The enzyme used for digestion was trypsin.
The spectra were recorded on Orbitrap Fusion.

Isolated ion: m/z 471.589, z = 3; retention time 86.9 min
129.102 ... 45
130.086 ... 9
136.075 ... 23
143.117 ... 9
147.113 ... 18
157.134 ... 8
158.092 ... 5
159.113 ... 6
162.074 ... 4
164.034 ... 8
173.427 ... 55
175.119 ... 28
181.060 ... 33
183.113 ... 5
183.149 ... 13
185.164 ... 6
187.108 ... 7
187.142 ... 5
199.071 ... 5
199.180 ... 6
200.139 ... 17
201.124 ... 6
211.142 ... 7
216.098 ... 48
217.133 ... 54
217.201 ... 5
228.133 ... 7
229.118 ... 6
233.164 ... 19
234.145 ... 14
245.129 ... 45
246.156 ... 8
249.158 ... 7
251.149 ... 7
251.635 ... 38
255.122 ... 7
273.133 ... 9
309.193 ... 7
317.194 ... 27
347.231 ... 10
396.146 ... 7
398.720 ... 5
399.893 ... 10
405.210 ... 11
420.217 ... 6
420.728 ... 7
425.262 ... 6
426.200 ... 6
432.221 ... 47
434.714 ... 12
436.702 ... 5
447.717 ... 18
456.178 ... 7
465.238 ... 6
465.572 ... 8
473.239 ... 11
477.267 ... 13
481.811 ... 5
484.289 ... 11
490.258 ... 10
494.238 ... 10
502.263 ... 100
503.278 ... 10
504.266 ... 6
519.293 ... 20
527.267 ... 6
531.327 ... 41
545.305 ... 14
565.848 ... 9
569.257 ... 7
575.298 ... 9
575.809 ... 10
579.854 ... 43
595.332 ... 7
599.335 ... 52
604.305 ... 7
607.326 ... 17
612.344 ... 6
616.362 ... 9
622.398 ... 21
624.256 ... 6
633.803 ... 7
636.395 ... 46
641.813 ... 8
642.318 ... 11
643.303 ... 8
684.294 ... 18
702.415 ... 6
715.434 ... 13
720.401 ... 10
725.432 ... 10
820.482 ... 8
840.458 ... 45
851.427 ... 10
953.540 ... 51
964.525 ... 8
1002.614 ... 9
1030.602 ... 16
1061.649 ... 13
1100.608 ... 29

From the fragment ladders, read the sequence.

Precursor m/z 471.589, charge 3+, neutral mass 1411.745 Da.

Reading the y ions from the C-terminus, with water plus a proton (19.018) as the start:
y1 147.113: +128.095 = K
y2 234.145: +87.032 = S
y3 347.231: +113.086 = L/I
y4 484.289: +137.058 = H
y5 612.344: +128.055 = Q
y6 725.432: +113.088 = L/I
y7 840.458: +115.026 = D
y8 953.540: +113.082 = L/I
y9 1100.608: +147.068 = F
Between the last y ion and the whole peptide (MH+): 312.14 = an unassigned stretch

These steps get as far as {312.14}FLDLQHLSK, leaving the gaps open. Read L as L or I.

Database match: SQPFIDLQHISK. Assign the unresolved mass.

312.14 = SQP (calculated 312.143)
Peptide mass: 1411.746 Da (calculated).

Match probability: 99%
Assigned peaks: y1 (147.11) | y2 (234.15) | y3 (347.23) | y4 (484.29) | y5 (612.34) | y6 (725.43) | y7 (840.46) | y7²⁺ (420.73) | y8 (953.54) | y9 (1100.61) | y10²⁺ (599.34) | y10³⁺ (399.89) | b2 (216.10) | y1-H2O (129.10) | y1-NH3 (130.09) | b2-NH3 (199.07) | internal PFID (473.24) | internal DLQH (494.24)